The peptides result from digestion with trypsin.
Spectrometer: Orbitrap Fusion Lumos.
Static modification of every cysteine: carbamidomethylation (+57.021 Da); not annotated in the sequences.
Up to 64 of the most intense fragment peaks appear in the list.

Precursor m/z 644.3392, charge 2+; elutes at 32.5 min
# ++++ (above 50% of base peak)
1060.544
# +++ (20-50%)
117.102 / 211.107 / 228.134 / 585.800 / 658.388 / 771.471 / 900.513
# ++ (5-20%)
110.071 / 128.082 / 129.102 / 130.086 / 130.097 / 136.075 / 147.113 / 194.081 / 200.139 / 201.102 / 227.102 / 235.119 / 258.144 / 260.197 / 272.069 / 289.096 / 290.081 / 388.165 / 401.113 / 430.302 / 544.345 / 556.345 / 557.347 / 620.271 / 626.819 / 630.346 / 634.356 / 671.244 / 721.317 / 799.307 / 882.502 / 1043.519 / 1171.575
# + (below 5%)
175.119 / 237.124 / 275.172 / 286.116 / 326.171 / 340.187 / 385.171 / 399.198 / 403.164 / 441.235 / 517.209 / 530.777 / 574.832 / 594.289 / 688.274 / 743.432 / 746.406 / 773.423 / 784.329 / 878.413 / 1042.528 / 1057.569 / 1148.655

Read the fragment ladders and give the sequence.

For the precursor at m/z 644.3392 in charge state 2+, the neutral mass is 1286.664 Da.

y-ion series, C-terminus onward, starting at 19.018 (water plus a proton):
y1 147.113: +128.095 = K
y2 260.197: +113.084 = L/I
y4 430.302: +170.105 = tentatively A + V, or G + L/I, order unknown
y5 544.345: +114.043 = N
y6 658.388: +114.043 = N
y7 771.471: +113.083 = L/I
y8 900.513: +129.042 = E
y9 1060.544: +160.031 = C(+57.02)
Interval from the last y ion to the full peptide (MH+): 227.13 = tentatively A + R, or L/I + N, or Q + V, order unknown

Stepping through the b ions from the N-terminus, beginning from a proton (1.007):
b2 228.134: +227.127 = tentatively A + R, or L/I + N, or Q + V, order unknown
b3 388.165: +160.031 = C(+57.02)
b4 517.209: +129.044 = E

What the steps support is (227.127 Da)CELNN(170.105 Da)LK; they leave the rest open. Read L as L or I.

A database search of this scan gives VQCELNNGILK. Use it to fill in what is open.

VQ accounts for the 227.127 gap (calc. 227.127).
GI accounts for the 170.105 gap (calc. 170.106).
Total: 1286.665 Da calculated, 1286.664 Da from the precursor.

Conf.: 99%
Peak labels:
129.10: y1-H2O
130.09: y1-NH3
147.11: y1
200.14: a2
211.11: b2-NH3
228.13: b2
260.20: y2
272.07: int. CE-H2O
286.12: int. NNG
289.10: int. QC
290.08: int. CE
388.17: b3
399.20: int. LNNG
403.16: int. CEL
430.30: y4
517.21: b4
530.78: y9^2+
544.35: y5
585.80: y10-H2O^2+
658.39: y6
771.47: y7
882.50: y8-H2O
900.51: y8
1042.53: y9-H2O
1043.52: y9-NH3
1060.54: y9
1171.58: y10-NH3